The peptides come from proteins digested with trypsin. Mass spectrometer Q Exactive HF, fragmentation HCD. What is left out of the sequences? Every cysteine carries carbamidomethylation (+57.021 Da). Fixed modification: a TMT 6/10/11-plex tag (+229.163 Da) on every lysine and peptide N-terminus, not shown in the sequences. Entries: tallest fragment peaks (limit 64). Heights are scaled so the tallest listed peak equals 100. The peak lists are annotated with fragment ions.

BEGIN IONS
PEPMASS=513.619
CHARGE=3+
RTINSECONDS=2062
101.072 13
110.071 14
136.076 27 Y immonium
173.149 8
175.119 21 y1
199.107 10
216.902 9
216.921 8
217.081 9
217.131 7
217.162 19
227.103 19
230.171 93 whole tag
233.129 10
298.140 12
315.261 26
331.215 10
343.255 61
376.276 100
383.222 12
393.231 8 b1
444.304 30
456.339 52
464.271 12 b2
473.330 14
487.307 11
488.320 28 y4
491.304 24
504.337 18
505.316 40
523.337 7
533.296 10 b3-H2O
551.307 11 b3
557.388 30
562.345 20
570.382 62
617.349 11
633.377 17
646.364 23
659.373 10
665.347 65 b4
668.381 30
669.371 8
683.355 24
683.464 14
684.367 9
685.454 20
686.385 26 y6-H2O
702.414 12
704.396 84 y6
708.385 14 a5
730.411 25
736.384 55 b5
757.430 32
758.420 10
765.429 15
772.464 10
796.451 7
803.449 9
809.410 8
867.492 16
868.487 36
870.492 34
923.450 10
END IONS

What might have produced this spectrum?
YASNAVSESLIR
How sure: 99%